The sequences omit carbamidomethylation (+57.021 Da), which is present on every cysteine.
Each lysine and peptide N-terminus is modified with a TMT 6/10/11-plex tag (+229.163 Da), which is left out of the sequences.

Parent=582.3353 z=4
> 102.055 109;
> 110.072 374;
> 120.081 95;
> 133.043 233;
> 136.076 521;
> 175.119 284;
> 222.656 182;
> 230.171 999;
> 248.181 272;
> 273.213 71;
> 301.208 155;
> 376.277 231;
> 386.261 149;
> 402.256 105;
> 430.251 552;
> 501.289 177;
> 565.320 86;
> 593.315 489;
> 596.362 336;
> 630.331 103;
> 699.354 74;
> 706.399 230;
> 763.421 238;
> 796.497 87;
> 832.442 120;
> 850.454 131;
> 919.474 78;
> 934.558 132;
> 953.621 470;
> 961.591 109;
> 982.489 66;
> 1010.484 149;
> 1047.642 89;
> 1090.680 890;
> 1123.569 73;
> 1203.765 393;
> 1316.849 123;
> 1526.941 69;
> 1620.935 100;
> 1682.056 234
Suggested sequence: AEYLGSCLLHKGYK
Estimated confidence: very high, 99%
Molecular formula: C98[13C]12H175N22[15N]3O27S
Intensity explained: 77%
Protein's organism: Homo sapiens
Residues the ladder does not order: G12-Y13
Fragment ions:
* 230.171 = whole tag
* 1090.680 = y5
* 430.251 = b2
* 136.076 = Imm-Y
* 593.315 = b3
* 953.621 = y4
* 1203.765 = y6
* 110.072 = Imm-H
* 596.362 = y3
* 763.421 = b5
* 133.043 = Imm-C(cam)
* 376.277 = y1
* 706.399 = b4
* 301.208 = b1
* 1010.484 = b7
* 850.454 = b6
* 1316.849 = y7
* 832.442 = b6-H2O
* 102.055 = Imm-E
* 402.256 = a2
* 1620.935 = y10
* 565.320 = a3
* 1123.569 = b8
* 273.213 = a1
* 982.489 = a7

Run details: The sample derives from Homo sapiens. Sample details: strain: iPSC line with NKX2-1 GFP and SFTPC tdTomato reporters; material: iPSC-derived alveolar epithelial type 2 cells; genotype: doxycycline-inducible KRAS G12D in AAVS1; extract: whole proteome; tmt mix: doxycycline vs vehicle. Protein digestion was performed with trypsin. Instrument used: Q Exactive HF-X. The software merged each recognised isotope cluster into one peak at charge 1.